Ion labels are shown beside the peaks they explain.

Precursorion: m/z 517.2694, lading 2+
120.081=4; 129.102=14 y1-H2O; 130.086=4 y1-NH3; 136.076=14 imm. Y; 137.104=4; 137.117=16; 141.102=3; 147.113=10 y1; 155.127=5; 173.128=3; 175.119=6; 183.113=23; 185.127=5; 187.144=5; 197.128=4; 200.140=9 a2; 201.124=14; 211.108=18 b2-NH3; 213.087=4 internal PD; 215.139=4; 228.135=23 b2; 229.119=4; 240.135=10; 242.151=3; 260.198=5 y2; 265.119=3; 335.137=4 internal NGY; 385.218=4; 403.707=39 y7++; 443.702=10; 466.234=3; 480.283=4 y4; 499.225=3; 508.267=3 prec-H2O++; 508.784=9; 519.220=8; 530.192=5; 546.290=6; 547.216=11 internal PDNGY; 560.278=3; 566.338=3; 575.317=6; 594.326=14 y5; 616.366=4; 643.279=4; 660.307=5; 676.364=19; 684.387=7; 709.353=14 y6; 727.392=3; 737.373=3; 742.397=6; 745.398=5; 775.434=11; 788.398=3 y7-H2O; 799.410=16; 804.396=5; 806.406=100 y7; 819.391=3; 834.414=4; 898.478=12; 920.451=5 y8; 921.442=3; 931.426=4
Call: LNPDNGYIK
Estimated confidence: 99%
Not ruled out: n/a
Chemical formula: C46H72N12O15; Monoisotopic mass: 1032.5240 Da; Precursor error: +0.2 ppm; Matched intensity: 50%; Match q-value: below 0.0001; Residues whose order the peaks leave open: G6-Y7

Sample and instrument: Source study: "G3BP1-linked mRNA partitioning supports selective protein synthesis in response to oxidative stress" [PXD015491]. The biological source of the sample is Homo sapiens. The sample: strain: PC-3; material: cells; extract: streptavidin pull-down of APEX-biotinylated proteins; silac mix: light empty-vector APEX control and heavy APEX-G3BP1. The digestion used trypsin. For these measurements the instrument was Orbitrap Fusion Lumos and fragmentation was done by HCD.